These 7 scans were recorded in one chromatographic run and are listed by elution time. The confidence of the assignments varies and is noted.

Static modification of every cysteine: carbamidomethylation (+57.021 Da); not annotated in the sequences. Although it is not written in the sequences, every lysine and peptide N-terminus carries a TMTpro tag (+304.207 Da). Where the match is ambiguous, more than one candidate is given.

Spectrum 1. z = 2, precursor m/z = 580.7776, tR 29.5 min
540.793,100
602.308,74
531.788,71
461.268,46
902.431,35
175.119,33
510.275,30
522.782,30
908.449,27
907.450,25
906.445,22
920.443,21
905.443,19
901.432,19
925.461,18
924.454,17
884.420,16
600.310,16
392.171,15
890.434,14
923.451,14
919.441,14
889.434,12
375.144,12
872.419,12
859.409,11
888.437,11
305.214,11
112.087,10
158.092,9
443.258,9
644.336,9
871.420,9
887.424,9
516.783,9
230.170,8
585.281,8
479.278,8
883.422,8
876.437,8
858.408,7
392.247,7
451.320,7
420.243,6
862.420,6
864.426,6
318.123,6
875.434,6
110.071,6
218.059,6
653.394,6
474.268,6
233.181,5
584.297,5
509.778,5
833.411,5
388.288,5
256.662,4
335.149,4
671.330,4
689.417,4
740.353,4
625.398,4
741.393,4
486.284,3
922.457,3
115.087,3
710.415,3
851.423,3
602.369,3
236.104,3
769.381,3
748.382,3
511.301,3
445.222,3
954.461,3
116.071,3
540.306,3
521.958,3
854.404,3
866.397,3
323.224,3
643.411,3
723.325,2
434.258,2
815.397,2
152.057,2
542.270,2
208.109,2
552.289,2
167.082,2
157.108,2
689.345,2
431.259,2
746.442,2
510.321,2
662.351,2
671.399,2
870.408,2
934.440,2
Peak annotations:
y1 +R: 175.119
y2 +C: 335.149
y3 +G: 392.171
y5 +PL: 602.308
b1 +S: 392.247
b4 +S[+79.9663]PL: 769.381
y1-H2O: 157.108
y1-NH3: 158.092
y2-NH3: 318.123
y3-NH3: 375.144
y5-NH3: 585.281
y6-H3PO4: 671.330
b2-H3PO4: 461.268
b4-H3PO4: 671.399
precursor-H3PO4++: 531.788
imm R-NH3: 112.087
tag ion: 305.214
Candidate: SS[+79.9663]PLGCR
Reliability: 99%
PTMs: phosphorylation on S2; Share of listed intensity explained: 30%; From protein: Holliday junction recognition protein (HJURP, Q8NCD3); Termini: one end was not made by the enzyme; Residues whose order the peaks leave open: P3-L4

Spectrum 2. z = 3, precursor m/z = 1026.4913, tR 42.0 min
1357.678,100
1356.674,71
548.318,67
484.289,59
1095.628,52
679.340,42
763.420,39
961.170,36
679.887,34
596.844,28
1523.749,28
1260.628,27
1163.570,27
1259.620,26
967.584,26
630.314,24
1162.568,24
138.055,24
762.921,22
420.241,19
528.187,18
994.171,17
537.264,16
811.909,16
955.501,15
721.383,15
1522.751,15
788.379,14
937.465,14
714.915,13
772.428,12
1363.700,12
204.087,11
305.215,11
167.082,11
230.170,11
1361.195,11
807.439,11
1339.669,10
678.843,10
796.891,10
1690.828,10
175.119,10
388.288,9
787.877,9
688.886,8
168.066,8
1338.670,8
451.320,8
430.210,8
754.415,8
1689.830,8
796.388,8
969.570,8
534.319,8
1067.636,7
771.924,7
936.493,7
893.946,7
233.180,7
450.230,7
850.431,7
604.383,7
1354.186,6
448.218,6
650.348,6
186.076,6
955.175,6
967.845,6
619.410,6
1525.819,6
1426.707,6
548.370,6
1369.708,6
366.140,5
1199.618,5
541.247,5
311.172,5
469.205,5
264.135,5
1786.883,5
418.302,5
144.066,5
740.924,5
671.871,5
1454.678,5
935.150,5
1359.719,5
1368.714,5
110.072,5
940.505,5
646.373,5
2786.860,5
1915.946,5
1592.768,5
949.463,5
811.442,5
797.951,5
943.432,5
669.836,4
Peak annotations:
y1 +R: 175.119
y4 +STS: 450.230
y5 +S: 537.264
y6 +L: 650.348
y7 +A: 721.383
y8 +E: 850.431
y9 +S: 937.465
y11 +PQ: 1162.568
y12 +P: 1259.620
y12++: 630.314
y13 +P: 1356.674
y13++: 678.843
b1 +D: 420.241
b3++ +KD: 484.289
b4 +Q: 1095.628
b4++: 548.318
b5++ +P: 596.844
y13-H2O: 1338.670
y13-H2O++: 669.836
y15-H3PO4: 1522.751
b7-H3PO4++: 679.887
b9-H3PO4++: 811.909
a4: 1067.636
tag ion: 305.215
y13++ isotope: 679.340
y11 isotope: 1163.570
y12 isotope: 1260.628
y13-H2O isotope: 1339.669
y13 isotope: 1357.678
y15-H3PO4 isotope: 1523.749
Candidate: DKDQPPS[+79.9663]PS[+79.9663]PPPQSEALSSTSR as its M+1 isotope
Reliability: 99%
PTMs: phosphorylation on S7 and phosphorylation on S9; Share of listed intensity explained: 55%; From protein: Vacuolar fusion protein MON1 homolog B (MON1B, Q7L1V2); Residues whose order the peaks leave open: K2-D3, P6-S9, P12-Q13, S19-S21

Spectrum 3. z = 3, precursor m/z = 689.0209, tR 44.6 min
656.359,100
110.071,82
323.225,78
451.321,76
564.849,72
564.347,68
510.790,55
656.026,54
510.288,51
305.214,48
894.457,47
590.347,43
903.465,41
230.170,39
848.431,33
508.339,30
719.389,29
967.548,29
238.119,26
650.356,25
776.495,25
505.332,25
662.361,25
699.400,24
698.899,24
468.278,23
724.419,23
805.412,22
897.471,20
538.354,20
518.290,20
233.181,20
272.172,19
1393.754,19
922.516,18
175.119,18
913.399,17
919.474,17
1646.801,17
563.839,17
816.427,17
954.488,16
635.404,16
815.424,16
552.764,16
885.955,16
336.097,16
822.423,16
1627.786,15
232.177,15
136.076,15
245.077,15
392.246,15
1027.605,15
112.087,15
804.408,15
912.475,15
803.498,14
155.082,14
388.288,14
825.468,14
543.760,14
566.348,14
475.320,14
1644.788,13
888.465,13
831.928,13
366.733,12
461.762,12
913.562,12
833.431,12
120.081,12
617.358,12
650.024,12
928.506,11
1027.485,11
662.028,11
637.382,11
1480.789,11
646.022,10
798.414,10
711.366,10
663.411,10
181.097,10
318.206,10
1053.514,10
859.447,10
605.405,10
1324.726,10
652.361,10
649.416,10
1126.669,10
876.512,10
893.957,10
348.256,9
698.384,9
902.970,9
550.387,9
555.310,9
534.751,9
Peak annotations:
y1 +K: 451.321
y2 +G: 508.339
y3 +E: 637.382
y4 +S: 724.419
y5 +T: 825.468
y6 +P: 922.516
y6++: 461.762
y7++ +P: 510.288
b3-H3PO4: 518.290
b4-H3PO4: 617.358
b6-H3PO4: 833.431
b6-H2O: 913.399
tag ion: 305.214
y7++ isotope: 510.790
Candidate: GSS[+79.9663]VESLPPTSEGK as its M+2 isotope
Reliability: 60%
Lower-ranked matches: GS[+79.9663]SVESLPPTSEGK as its M+2 isotope, probability 25%
The fragments leave the site open.
From protein: Mitogen-activated protein kinase kinase kinase 7 (MAP3K7, O43318)

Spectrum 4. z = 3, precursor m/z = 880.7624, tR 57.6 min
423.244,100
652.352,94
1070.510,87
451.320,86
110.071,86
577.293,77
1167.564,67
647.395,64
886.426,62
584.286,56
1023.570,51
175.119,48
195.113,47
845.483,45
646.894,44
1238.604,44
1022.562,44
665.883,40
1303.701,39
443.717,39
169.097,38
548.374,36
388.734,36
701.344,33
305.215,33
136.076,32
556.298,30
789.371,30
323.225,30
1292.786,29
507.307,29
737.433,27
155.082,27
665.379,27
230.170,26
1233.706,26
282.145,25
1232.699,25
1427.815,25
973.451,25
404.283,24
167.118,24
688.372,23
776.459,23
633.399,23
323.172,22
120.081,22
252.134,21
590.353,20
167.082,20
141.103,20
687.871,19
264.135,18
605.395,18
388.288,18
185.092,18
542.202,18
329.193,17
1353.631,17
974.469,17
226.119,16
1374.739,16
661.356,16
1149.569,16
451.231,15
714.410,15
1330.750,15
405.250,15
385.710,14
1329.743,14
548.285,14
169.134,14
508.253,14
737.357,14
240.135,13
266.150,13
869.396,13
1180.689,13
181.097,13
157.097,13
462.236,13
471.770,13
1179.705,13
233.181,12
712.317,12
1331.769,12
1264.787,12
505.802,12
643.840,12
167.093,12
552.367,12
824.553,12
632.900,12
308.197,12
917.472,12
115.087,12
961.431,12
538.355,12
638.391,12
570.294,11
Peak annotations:
y1 +R: 175.119
y5: 577.293
y7 +PD: 789.371
y8 +P: 886.426
y8++: 443.717
y9 +S: 973.451
y10 +P: 1070.510
y11 +P: 1167.564
y11++: 584.286
y12 +A: 1238.604
y13 +D: 1353.631
b4: 776.459
b4++: 388.734
b7++ +S[+79.9663]PV: 570.294
b9++ +FD: 701.344
b15++: 974.469
y8-NH3: 869.396
b5-H3PO4: 845.483
b5-H3PO4++: 423.244
b6-H3PO4++: 471.770
b9-H3PO4: 1303.701
b9-H3PO4++: 652.352
b10-H3PO4: 1374.739
b10-H3PO4++: 687.871
int. PPS-H2O: 264.135
int. APP: 266.150
int. PPS: 282.145
imm F: 120.081
tag ion: 305.215
b10-H3PO4++ isotope: 688.372
Candidate: RLSDS[+79.9663]PVFDAPPSPPDSLSDR as its M+1 isotope
Reliability: 99%
PTMs: phosphorylation on S5; Share of listed intensity explained: 42%; From protein: mRNA decay activator protein ZFP36L2 (ZFP36L2, P47974); Residues whose order the peaks leave open: R1-D4, S5-V7, S17-D20

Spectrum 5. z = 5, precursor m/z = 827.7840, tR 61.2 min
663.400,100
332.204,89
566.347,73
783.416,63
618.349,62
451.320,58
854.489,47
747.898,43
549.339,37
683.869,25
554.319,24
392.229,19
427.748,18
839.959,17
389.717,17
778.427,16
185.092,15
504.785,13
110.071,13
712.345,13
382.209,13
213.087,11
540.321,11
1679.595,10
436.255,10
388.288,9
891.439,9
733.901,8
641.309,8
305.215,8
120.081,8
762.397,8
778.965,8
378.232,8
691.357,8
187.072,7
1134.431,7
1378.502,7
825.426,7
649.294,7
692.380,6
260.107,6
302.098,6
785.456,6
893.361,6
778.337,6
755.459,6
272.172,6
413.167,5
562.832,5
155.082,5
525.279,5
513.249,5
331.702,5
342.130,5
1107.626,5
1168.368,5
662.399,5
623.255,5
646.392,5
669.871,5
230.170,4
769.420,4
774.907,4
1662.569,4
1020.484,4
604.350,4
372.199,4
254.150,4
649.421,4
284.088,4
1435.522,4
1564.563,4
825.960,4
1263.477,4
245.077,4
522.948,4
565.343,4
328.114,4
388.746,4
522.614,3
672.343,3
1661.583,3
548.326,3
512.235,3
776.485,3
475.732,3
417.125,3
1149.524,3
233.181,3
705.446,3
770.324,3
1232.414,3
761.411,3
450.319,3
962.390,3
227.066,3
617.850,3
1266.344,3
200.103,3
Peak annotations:
y1 +K: 451.320
y2 +D: 566.347
y3 +P: 663.400
y3++: 332.204
y4 +D: 778.427
y4++: 389.717
b1 +M: 436.255
b2 +L: 549.339
b3 +P: 646.392
b4++ +H: 392.229
b5 +A: 854.489
b5++: 427.748
b7++ +PG: 504.785
b8 +V: 1107.626
b8++: 554.319
b9++ +Q: 618.349
b10++ +M: 683.869
b11++ +Q: 747.898
b12++ +A: 783.416
b13++ +I: 839.959
b12-NH3++: 774.907
int. PG: 155.082
int. DP-CO: 185.092
int. DA: 187.072
int. QA: 200.103
int. DP: 213.087
int. ED-H2O: 227.066
int. ED: 245.077
int. PGV: 254.150
int. QM: 260.107
int. GDE-H2O: 284.088
int. GDE: 302.098
int. DPD: 328.114
int. PED: 342.130
int. PGVQ: 382.209
int. PEDA: 413.167
int. GDED: 417.125
int. PEDAV: 512.235
int. PGVQM: 513.249
int. PGVQMQ: 641.309
imm H: 110.071
tag ion: 305.215
Candidate: MLPHAPGVQMQAIPEDAVH[+15.9949]EDS[+79.9663]GDEDGEDPDK as its M+1 isotope
Reliability: 75%
Lower-ranked matches: MLPHAPGVQMQAIP[+15.9949]EDAVHEDS[+79.9663]GDEDGEDPDK as its M+1 isotope, probability 15%
The fragments leave the site open.
From protein: Histone deacetylase 2 (HDAC2, Q92769)

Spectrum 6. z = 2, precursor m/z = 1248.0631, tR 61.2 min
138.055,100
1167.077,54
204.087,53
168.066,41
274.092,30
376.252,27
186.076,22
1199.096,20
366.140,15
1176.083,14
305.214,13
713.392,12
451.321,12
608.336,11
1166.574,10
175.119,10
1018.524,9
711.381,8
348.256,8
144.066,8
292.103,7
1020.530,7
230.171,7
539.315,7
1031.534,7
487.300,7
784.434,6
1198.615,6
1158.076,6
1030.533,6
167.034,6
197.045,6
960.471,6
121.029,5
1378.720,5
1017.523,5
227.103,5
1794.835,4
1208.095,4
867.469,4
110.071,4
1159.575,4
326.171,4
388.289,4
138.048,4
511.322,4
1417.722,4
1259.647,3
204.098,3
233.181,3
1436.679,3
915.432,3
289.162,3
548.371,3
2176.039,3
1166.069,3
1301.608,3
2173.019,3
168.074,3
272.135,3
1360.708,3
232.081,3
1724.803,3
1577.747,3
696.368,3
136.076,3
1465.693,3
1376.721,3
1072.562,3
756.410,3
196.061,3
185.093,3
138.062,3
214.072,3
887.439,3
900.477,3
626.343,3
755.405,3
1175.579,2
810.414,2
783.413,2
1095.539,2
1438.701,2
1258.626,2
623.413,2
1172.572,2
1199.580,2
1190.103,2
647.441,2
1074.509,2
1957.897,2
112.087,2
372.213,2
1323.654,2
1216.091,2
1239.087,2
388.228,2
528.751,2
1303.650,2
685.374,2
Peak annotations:
y1 +R: 175.119
y2 +N: 289.162
y3 +V: 388.228
y4 +V: 487.300
y6 +PE: 713.392
y7 +A: 784.434
b1 +A: 376.252
b2 +Y: 539.315
y2-NH3: 272.135
y6-NH3: 696.368
y8-CH4SO: 867.469
y9-CH4SO: 1030.533
y10-CH4SO: 1159.575
b3-H3PO4: 608.336
b4-H3PO4: 755.405
b5-H3PO4: 915.432
b8-H3PO4: 1172.572
b9-H3PO4: 1301.608
a1: 348.256
a2: 511.322
imm R-NH3: 112.087
imm Y: 136.076
tag ion: 305.214
b4-H3PO4 isotope: 756.410
y9-CH4SO isotope: 1031.534
Candidate: AYS[+79.9663]FCGTVEYM[+15.9949]APEVVNR as its M+2 isotope
Reliability: 75%
Lower-ranked matches: AYSFCGT[+79.9663]VEYM[+15.9949]APEVVNR as its M+2 isotope, probability 20%
The fragments leave the site open.

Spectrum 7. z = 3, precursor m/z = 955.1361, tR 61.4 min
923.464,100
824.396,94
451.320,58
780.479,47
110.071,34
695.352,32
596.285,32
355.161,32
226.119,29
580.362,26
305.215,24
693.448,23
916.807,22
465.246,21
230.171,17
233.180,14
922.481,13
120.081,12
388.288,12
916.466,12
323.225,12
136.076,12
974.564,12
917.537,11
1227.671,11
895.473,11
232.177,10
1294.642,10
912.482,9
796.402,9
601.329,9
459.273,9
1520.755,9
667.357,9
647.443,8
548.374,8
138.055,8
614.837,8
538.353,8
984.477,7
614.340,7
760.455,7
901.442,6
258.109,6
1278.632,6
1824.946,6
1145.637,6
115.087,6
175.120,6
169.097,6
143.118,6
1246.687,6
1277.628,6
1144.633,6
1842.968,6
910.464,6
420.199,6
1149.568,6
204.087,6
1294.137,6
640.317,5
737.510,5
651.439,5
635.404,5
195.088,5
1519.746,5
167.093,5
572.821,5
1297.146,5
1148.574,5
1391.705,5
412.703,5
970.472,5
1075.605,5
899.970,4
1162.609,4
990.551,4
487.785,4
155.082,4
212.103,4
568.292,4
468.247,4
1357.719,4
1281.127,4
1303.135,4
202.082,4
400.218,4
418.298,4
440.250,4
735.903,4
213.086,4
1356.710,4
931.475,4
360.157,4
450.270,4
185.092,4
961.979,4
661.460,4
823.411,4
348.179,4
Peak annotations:
y1 +K: 451.320
y2 +E: 580.362
y3 +L: 693.448
y4 +S: 780.479
y5 +H: 917.537
y5++: 459.273
y6 +G: 974.564
y6++: 487.785
y7 +T: 1075.605
y14++: 970.472
b1 +C: 465.246
b2 +M: 596.285
b3 +V: 695.352
b4 +E: 824.396
b5 +V: 923.464
b7 +PQ: 1148.574
b8 +E: 1277.628
b10 +LE: 1519.746
y5-H2O++: 450.270
y8-H3PO4: 1144.633
y8-H3PO4++: 572.821
a2: 568.292
a3: 667.357
a4: 796.402
a5: 895.473
int. GH-CO: 167.093
int. GH: 195.088
int. PQ: 226.119
int. QE: 258.109
int. PQE: 355.161
int. MVE: 360.157
int. PQEL: 468.247
imm H: 110.071
tag ion: 305.215
y8-H3PO4 isotope: 1145.637
b7 isotope: 1149.568
b8 isotope: 1278.632
b10 isotope: 1520.755
Candidate: CMVEVPQELETS[+79.9663]TGHSLEK as its M+1 isotope
Reliability: 90%
PTMs: phosphorylation on S12; Share of listed intensity explained: 62%; From protein: Leucine-rich repeat flightless-interacting protein 1 (LRRFIP1, Q32MZ4); Residues whose order the peaks leave open: P6-Q7, L9-E10, T11-S12

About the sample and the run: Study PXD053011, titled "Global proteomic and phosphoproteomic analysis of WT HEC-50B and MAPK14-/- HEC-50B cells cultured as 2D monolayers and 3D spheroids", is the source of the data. Sampled organism(s): Homo sapiens. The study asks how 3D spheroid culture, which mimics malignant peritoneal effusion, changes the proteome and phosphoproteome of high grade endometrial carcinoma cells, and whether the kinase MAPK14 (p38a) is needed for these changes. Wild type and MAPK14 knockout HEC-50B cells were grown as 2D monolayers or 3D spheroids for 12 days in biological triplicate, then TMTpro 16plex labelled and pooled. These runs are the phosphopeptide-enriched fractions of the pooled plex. Proteolysis: trypsin. How were the spectra acquired? On Orbitrap Exploris 480, using HCD.